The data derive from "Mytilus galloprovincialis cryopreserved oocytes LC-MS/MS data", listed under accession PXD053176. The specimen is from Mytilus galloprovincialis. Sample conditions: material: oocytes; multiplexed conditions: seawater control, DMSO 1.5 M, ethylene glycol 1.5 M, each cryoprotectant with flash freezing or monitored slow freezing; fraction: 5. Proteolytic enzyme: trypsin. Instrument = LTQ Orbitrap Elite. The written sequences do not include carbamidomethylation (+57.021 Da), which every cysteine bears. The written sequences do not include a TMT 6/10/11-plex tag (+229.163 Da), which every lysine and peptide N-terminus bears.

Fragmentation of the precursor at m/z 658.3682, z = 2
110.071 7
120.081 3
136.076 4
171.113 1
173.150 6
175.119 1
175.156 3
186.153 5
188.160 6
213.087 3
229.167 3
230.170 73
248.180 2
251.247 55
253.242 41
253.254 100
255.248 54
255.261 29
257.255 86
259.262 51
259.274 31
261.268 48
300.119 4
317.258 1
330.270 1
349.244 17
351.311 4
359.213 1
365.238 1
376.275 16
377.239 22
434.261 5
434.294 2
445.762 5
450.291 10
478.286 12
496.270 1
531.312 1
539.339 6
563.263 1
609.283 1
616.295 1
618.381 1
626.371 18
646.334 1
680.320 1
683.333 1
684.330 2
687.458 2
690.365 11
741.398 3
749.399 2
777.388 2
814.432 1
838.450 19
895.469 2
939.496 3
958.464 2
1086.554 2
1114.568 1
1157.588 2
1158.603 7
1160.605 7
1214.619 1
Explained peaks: 376.275 = y1, 539.339 = y2, 626.371 = y3, 741.398 = y4, 838.450 = y5, 939.496 = y6, 377.239 = b1, 478.286 = b2, 690.365 = b4, 349.244 = a1, 450.291 = a2, 120.081 = immonium F, 136.076 = immonium Y, 230.170 = intact tag
Leading candidate: FTPDSYK
ID confidence: 0.99
Share of listed intensity explained: 27%; Bonds covered: 6 of 6; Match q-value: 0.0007; Protein match: Phenylalanyl-tRNA synthetase beta chain (MGAL_10B005185, A0A8B6HDM8); Protein positions: 120-126; Organism: Mytilus galloprovincialis; Measured neutral mass: 1314.722 Da; Stretches of unproven order: none